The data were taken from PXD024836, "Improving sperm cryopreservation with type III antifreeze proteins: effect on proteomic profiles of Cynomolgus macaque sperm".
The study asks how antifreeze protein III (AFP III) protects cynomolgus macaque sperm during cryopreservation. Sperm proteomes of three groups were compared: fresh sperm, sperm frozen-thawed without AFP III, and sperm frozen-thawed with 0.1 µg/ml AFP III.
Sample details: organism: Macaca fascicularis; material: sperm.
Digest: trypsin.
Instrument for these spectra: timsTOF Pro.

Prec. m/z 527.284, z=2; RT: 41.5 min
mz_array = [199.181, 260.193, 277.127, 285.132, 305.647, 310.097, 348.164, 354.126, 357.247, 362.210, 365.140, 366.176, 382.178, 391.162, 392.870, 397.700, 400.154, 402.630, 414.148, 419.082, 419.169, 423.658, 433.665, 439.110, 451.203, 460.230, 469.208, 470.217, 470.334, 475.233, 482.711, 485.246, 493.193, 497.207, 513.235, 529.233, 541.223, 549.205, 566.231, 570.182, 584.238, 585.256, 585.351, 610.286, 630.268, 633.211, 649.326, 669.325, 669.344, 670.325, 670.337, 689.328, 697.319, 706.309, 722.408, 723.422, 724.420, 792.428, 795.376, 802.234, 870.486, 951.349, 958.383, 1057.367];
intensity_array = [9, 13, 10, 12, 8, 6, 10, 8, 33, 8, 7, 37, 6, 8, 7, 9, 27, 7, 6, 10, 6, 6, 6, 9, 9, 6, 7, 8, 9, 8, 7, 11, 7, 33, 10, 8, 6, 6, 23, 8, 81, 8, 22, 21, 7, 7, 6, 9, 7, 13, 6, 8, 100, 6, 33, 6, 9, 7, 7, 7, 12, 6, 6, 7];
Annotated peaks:
697.32: b6+
584.24: b5+
357.25: y3+
497.21: PFHD internal
722.41: y6+
400.15: FHD internal
566.23: b5-H2O+
585.35: y5+
610.29: PFHDI internal
260.19: y2+
513.24: FHDI internal
669.33: a6+
451.20: b4-H2O+
469.21: b4+
Matches:
1. SPFHDIPLK - almost certain
Formula: C50H76N12O13
Intensity explained: 50%
Backbone bonds with an ion: 5 of 8
Measured neutral mass: 1052.553 Da
Peptide ends: one end was not made by the enzyme
Residues whose order the peaks leave open: S1-F3, L8-K9